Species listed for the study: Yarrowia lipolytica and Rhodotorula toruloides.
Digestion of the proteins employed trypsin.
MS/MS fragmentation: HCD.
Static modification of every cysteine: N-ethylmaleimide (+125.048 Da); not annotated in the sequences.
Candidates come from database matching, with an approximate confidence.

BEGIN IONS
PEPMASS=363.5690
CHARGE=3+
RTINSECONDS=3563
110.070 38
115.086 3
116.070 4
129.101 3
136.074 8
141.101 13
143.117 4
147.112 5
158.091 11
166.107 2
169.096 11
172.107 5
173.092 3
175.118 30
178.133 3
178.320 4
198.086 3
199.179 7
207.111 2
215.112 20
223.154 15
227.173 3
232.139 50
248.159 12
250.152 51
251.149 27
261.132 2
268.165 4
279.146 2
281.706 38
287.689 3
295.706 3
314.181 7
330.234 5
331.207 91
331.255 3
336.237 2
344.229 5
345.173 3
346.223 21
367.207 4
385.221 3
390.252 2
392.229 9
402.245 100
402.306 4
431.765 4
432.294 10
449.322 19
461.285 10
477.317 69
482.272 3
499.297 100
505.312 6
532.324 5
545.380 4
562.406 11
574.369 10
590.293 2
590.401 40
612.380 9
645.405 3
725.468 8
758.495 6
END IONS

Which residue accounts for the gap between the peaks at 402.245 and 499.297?
Here the gap is 97.052, a match for proline (P) with its residue mass of 97.053.

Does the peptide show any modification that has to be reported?
Negative.

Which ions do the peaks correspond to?
y1 175.118, y2 232.139, y3 331.207, y3²⁺ 166.107, y4 402.245, y5 499.297, y5²⁺ 250.152, y6 612.380, y7 725.468, y8²⁺ 431.765, b2 227.173, b4 477.317, b5 590.401, b5²⁺ 295.706, b6²⁺ 344.229, b7 758.495, y1-NH3 158.091, y2-NH3 215.112, y3-NH3 314.181, y4-NH3 385.221, y5-NH3 482.272, b3-H2O 346.223, a2 199.179, a3 336.237, a4 449.322, a5 562.406, PA-CO internal 141.101, PA internal 169.096, LH-CO internal 223.154, LH internal 251.149, PAV internal 268.165, HILP internal 461.285, imm. H 110.070

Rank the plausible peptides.
LLHILPAVGR [99%]

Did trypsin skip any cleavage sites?
No missed cleavages.

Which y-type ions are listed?
y1, y2, y3, y4, y5, y6, y7 and y8.

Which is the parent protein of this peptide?
Pre-rRNA processing protein Mrd1 (Rt10032_c15g5484, A0A511KM98, Rhodotorula toruloides), residues 774 to 783; number of other genes with the same peptide: 3.